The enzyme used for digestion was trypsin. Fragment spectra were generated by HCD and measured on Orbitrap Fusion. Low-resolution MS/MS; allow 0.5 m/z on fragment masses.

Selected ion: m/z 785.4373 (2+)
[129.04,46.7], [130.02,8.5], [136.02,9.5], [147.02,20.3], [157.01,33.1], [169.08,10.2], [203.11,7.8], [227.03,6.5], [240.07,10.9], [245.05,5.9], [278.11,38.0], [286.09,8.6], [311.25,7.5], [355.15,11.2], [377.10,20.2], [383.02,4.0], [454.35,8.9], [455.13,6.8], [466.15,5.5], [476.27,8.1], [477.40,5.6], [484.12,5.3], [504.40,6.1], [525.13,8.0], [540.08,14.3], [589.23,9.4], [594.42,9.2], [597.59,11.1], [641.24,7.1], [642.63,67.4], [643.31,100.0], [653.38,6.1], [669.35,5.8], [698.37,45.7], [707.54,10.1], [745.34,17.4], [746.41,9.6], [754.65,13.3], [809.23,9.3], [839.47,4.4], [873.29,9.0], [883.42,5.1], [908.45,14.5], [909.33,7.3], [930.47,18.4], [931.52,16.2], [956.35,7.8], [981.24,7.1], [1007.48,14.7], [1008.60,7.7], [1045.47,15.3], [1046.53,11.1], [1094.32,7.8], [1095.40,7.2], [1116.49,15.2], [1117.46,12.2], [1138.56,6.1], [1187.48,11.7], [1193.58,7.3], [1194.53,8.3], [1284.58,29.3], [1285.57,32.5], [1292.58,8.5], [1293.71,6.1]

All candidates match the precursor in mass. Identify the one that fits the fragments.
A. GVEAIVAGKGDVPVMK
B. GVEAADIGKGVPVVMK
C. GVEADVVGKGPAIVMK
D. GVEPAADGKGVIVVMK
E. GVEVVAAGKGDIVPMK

D, which is GVEPAADGKGVIVVMK. The b and y ion matches total 15 for A, 13 for B, 11 for C, 26 for D and 9 for E.

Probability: 0.99
Marked peaks: 129.04 (a2+), 147.02 (y1+), 157.01 (b2+), 278.11 (y2+), 286.09 (b3+), 355.15 (a4+), 377.10 (y3+), 383.02 (b4+), 466.15 (y9++), 476.27 (y4+), 525.13 (b6+), 589.23 (y5+), 594.42 (y12++), 643.31 (y13++), 698.37 (y14-H2O++), 707.54 (y14++), 745.34 (y7+), 746.41 (y7+ iso1), 930.47 (y9+), 1045.47 (y10+), 1046.53 (y10+ iso1), 1094.32 (b12+), 1116.49 (y11+), 1117.46 (y11+ iso1), 1187.48 (y12+), 1193.58 (b13+), 1284.58 (y13+), 1292.58 (b14+), 1293.71 (b14+ iso1)